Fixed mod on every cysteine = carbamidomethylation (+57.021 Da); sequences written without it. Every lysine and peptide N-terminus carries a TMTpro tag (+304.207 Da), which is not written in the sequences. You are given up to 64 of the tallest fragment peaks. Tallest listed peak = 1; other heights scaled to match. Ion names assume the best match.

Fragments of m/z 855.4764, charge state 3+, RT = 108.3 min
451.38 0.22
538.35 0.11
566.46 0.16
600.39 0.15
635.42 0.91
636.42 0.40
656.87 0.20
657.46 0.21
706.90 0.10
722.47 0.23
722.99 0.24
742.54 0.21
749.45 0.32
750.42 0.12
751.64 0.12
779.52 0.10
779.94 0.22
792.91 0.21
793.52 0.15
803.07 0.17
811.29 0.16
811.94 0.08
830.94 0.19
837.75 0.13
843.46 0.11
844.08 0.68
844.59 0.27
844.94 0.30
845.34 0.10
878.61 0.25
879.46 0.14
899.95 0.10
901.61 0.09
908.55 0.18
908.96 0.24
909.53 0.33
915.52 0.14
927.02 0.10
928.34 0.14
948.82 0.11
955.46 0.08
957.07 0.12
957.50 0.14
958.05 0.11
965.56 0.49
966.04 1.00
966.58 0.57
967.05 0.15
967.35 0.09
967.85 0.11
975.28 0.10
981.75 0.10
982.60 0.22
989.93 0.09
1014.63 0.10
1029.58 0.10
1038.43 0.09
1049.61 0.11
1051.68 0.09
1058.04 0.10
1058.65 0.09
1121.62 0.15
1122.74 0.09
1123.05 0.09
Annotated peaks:
451.38 → y_1
538.35 → y_2
635.42 → y_3
636.42 → y_3 isotope
722.47 → b_10^2+
749.45 → y_4
750.42 → y_4 isotope
779.52 → b_11^2+
844.08 → b_12^2+
878.61 → y_5
879.46 → y_5 isotope
908.55 → b_13^2+
965.56 → b_14^2+
1121.62 → y_7
1122.74 → y_7 isotope
Top hit: SIHLFIDSLLNEENPSK
Est. probability: 90%
Next best: none in contention
Mods: only the fixed ones
Molecular formula: C103[13C]14H188N24[15N]4O35
Calculated mass: 2563.4143 Da
Intensity explained: 34%
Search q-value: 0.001
Stretches of unproven order: S1-L10

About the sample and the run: The sample under study is from Macaca mulatta. Sample details: run type: fraction series; material: seminal fluid; mixed conditions: pre-THC, moderate THC, heavy THC and post-discontinuation samples plus pooled reference. Digestion: trypsin. Run on Orbitrap Fusion. Fragment tolerance: 0.5 m/z.